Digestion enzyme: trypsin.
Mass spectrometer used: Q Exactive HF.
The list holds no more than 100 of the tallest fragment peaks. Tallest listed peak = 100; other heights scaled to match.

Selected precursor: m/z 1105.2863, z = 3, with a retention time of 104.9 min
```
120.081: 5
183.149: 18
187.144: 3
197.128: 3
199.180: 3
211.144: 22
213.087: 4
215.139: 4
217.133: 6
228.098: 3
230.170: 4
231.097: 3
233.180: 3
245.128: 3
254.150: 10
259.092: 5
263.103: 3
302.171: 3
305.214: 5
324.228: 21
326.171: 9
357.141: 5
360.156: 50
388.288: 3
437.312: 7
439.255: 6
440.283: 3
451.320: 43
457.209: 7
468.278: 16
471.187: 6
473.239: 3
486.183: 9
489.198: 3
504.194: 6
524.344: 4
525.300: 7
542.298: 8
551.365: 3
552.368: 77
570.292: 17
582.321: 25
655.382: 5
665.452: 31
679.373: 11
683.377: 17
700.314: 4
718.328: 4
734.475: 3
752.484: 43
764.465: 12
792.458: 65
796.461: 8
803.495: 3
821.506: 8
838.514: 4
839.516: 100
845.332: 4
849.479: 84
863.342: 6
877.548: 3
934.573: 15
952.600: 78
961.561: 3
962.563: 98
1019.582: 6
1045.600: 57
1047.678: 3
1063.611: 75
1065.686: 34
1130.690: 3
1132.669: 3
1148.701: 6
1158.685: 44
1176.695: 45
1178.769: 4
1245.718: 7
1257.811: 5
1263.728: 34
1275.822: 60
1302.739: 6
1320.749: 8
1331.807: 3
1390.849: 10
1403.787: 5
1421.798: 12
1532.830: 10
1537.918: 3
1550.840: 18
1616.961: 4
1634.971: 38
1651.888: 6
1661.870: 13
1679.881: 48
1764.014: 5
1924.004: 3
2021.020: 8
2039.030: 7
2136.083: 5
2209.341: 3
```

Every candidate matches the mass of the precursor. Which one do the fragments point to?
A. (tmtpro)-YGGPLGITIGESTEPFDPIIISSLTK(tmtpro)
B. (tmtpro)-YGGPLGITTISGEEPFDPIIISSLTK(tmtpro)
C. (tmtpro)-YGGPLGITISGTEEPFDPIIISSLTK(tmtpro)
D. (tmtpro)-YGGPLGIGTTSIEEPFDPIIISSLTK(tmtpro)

C, that is, (tmtpro)-YGGPLGITISGTEEPFDPIIISSLTK(tmtpro). The counts of b and y ions that match are 27 for A, 27 for B, 30 for C and 27 for D.

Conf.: 99%
Fragment assignments: y1+ 451.320, y2+ 552.368, y3+ 665.452, y4+ 752.484, y5+ 839.516, y6+ 952.600, y7+ 1065.686, y8+ 1178.769, y9+ 1275.822, y10+ 1390.849, y11+ 1537.918, y12+ 1634.971, y13+ 1764.014, b1+ 468.278, b2+ 525.300, b3+ 582.321, b4+ 679.373, b5+ 792.458, b6+ 849.479, b7+ 962.563, b8+ 1063.611, b9+ 1176.695, b10+ 1263.728, b11+ 1320.749, b12+ 1421.798, b13+ 1550.840, b14+ 1679.881, b16+ 1924.004, b17+ 2039.030, b18+ 2136.083, y3-H2O++ 324.228, y4-H2O+ 734.475, y5-H2O+ 821.506, y7-H2O+ 1047.678, y7-H2O++ 524.344, y9-H2O+ 1257.811, y12-H2O+ 1616.961, b8-H2O+ 1045.600, b9-H2O+ 1158.685, b10-H2O+ 1245.718, b11-H2O+ 1302.739, b12-H2O+ 1403.787, b13-H2O+ 1532.830, b14-H2O+ 1661.870, b17-H2O+ 2021.020, a1+ 440.283, a5+ 764.465, a7+ 934.573, a9+ 1148.701, a14+ 1651.888, int(PL-CO) 183.149, int(IT-CO) 187.144, int(IT-H2O) 197.128, int(PL) 211.144, int(DP) 213.087, int(IT) 215.139, int(PF-CO) 217.133, int(TE) 231.097, int(PF) 245.128, int(EE) 259.092, int(FD) 263.103, int(TIS) 302.171, int(DPI) 326.171, int(PFD) 360.156, int(PIII) 437.312, int(DPII) 439.255, int(PFDP) 457.209, int(FDPI) 473.239, int(EPFD) 489.198, int(PFDPI) 570.292, int(PFDPII) 683.377, immonium F 120.081, intact tag 305.214